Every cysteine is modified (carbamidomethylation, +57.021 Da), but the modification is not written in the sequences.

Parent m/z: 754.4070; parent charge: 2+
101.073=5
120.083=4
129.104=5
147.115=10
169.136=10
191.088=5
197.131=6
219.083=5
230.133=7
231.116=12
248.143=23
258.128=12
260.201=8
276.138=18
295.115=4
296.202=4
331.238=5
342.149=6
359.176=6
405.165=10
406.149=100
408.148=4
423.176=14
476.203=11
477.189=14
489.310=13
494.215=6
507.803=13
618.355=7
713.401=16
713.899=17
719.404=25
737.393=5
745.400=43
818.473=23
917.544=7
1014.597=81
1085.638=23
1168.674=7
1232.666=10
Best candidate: QFM[+15.9949]APVVTEGTALK [0.99]
Mods: oxidation on M3 | Elemental formula: C67H110N16O21S | Explained intensity: 89% | Cleavages seen: 11 of 13 | Source protein: Putative hemin transport system permease protein HrtB (BTBSAS_10223, A0A1D2KZ04) | Location: 116-129 | Residues whose order the peaks leave open: Q1-F2, G10-T11
Interpreted peaks:
101.073=5 (a1)
120.083=4 (immonium F)
129.104=5 (y1-H2O)
147.115=10 (y1)
169.136=10 (int. PV-CO)
191.088=5 (int. M[+15.9949]A-CO)
197.131=6 (int. PV)
219.083=5 (int. M[+15.9949]A)
230.133=7 (unknown)
231.116=12 (unknown)
248.143=23 (a2)
258.128=12 (b2-H2O)
260.201=8 (y2)
276.138=18 (b2)
295.115=4 (int. FM[+15.9949])
296.202=4 (int. PVV)
331.238=5 (y3)
342.149=6 (unknown)
359.176=6 (b3-CH4SO)
405.165=10 (b3-H2O)
406.149=100 (b3-NH3)
408.148=4 (unknown)
423.176=14 (b3)
476.203=11 (b4-H2O)
477.189=14 (b4-NH3)
489.310=13 (y5)
494.215=6 (b4)
507.803=13 (y10^2)
618.355=7 (y6)
713.401=16 (unknown)
713.899=17 (unknown)
719.404=25 (y7)
737.393=5 (unknown)
745.400=43 (precursor-H2O^2)
818.473=23 (y8)
917.544=7 (y9)
1014.597=81 (y10)
1085.638=23 (y11)
1168.674=7 (y12-CH4SO)
1232.666=10 (y12)

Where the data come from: Enzyme: trypsin. The mass spectrometer used was Q Exactive HF-X, with HCD as the fragmentation method.